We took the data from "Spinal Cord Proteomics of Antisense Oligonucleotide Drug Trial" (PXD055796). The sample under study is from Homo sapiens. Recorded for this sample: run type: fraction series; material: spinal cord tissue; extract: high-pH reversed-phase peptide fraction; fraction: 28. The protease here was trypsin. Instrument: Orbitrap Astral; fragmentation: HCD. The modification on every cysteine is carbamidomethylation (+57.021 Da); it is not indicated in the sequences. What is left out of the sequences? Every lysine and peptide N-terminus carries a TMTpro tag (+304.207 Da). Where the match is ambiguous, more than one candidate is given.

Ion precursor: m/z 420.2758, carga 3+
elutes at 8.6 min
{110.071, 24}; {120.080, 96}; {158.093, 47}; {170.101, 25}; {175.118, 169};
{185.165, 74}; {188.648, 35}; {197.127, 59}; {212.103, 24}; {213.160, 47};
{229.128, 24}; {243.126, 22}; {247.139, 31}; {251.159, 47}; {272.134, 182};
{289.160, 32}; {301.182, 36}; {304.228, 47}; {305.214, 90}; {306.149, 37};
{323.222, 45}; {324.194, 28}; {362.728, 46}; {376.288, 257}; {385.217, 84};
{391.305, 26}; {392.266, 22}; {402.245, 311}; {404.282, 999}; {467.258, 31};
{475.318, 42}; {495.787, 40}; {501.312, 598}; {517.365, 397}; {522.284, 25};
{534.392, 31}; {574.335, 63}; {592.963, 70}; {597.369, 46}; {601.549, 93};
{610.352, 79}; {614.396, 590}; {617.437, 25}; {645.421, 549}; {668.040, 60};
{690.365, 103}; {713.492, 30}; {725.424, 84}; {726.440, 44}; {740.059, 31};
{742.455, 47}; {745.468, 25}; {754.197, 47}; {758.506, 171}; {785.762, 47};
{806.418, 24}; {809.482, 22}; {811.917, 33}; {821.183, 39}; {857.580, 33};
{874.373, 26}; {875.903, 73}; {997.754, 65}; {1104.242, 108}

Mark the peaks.
175.12 y(1) +R; 289.16 y(2) +N; 402.25 y(3) +I; 501.31 y(4) +V; 251.16 y(4)++; 614.40 y(5) +I; 742.46 y(6) +Q; 404.28 b(1) +V; 517.37 b(2) +I; 645.42 b(3) +Q; 758.51 b(4) +I; 857.58 b(5) +V; 158.09 y(1)-NH3; 272.13 y(2)-NH3; 385.22 y(3)-NH3; 597.37 y(5)-NH3; 725.42 y(6)-NH3; 376.29 a(1); 185.17 int. IV-CO; 213.16 int. IV; 305.21 whole tag

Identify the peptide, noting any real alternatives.
VIQIVINR
Reliability: very strong

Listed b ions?
b1, b2, b3, b4 and b5.

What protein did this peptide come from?
AP-2 complex subunit alpha-2 (AP2A2, O94973), residues 464 to 471.

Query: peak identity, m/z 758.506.
The peak at m/z 758.506 is the ion b(4), which here means the first 4 residues (VIQI), charge 1+.